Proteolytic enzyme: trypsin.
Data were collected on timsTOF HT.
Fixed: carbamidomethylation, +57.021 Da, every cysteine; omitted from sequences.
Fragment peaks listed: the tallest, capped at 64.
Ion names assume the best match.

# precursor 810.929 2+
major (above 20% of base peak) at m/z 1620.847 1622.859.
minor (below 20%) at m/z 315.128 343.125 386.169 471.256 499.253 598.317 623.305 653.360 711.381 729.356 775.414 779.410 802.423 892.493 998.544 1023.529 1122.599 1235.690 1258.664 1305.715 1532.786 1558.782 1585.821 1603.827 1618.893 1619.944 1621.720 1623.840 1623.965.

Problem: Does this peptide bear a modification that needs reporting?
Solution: No, none to report.

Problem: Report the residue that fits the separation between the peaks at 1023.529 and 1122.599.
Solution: Delta = 99.070; match: valine (V) (residue mass 99.068).

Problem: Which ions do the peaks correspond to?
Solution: b3+ = 315.128, b4+ = 386.169, a5+ = 471.256, b5+ = 499.253, b6+ = 598.317, y5+ = 623.305, y12++ = 711.381, b7+ = 729.356, y13++ = 775.414, y6+ = 779.410, precursor-NH3++ = 802.423, y7+ = 892.493, b9+ = 998.544, y8+ = 1023.529, y9+ = 1122.599, y10+ = 1235.690, b11+ = 1258.664, y13-NH3+ = 1532.786, precursor+ = 1620.847

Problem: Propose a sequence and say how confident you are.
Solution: AQDAIVMLRPYSEK
Conf.: confident, 99%
Runners-up: -

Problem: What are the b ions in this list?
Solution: b3, b4, b5, b6, b7, b9 and b11.

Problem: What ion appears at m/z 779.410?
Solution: Peak m/z 779.410 -> y6+: the last 6 residues (RPYSEK), charge 1+.

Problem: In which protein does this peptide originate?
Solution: ATP synthase gamma chain (atpG, A0A3M7LA47), residues 35 to 48.